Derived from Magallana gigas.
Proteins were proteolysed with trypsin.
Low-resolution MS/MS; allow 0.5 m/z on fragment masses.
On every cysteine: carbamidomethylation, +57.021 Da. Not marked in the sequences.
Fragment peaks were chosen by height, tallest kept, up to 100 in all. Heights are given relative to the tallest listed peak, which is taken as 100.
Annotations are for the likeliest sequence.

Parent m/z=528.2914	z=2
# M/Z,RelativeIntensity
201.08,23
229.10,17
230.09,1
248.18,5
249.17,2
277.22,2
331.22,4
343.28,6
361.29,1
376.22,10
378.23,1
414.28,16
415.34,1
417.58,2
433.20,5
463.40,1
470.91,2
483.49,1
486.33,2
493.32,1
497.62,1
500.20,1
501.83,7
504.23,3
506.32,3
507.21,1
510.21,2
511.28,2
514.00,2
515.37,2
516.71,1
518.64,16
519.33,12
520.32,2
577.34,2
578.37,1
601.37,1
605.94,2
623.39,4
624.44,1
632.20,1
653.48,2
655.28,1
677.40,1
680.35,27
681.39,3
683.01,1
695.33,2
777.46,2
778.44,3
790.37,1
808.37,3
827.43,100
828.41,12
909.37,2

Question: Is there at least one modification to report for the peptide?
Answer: No, nothing to report.

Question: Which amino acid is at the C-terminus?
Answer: That is lysine (K).

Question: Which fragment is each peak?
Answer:
* 248.18 = y2
* 623.39 = y5
* 680.35 = y6
* 827.43 = y7
* 414.28 = y7 2+
* 229.10 = b2
* 376.22 = b3
* 433.20 = b4
* 808.37 = b7
* 909.37 = b8
* 343.28 = y3-H2O
* 506.32 = y4-H2O
* 201.08 = a2
* 504.23 = a5
* 519.33 = prec-H2O 2+
* 624.44 = y5 13C
* 681.39 = y6 13C
* 828.41 = y7 13C

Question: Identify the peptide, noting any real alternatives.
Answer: DIFGVYITK - almost certain

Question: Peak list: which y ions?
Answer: y2, y5, y6 and y7.

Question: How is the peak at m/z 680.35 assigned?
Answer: m/z 680.35 is assigned as y6, that is, the last 6 residues (GVYITK), charge 1+.